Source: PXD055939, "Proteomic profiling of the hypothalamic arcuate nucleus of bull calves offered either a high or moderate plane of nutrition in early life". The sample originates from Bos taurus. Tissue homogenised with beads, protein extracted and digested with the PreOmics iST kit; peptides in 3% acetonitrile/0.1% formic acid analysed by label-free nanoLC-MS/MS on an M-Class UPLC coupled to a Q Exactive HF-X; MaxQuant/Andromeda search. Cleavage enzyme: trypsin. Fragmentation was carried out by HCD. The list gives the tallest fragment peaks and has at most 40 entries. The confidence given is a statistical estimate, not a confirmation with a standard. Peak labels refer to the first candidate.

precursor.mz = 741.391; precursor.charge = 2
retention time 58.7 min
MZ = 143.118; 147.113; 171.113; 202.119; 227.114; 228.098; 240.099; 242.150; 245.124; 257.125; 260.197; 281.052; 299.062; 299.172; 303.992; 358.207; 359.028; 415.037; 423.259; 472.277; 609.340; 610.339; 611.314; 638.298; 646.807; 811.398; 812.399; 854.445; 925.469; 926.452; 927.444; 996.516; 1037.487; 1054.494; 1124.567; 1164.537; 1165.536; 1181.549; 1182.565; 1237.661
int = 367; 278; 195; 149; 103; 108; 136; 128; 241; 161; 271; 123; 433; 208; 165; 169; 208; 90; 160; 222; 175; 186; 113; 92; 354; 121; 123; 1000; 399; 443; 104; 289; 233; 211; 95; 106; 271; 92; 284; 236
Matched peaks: 147.113 [y1+ +K], 260.197 [y2+ +L], 472.277 [y4+ +PD], 854.445 [y8+], 996.516 [y10+ +AA], 1124.567 [y11+ +Q], 1237.661 [y12+ +L], 245.124 [b2+ +SR[Deamidated]], 358.207 [b3+ +L], 227.114 [b2-H2O+], 228.098 [b2-NH3+], 611.314 [b6-NH3+], 242.150 [internal LQ]
Likeliest peptide: SR[Deamidated]LQAAPGPMPDLK
Match probability: 0.90
Modifications: citrullination on R2
Formula: C64H108N18O20S
Explained intensity: 37%
Cleavages seen: 7 of 13
Protein's organism: Bos taurus
Precursor neutral mass: 1480.767 Da
Order not shown by the fragments: S1-R2, P7-M10, P11-D12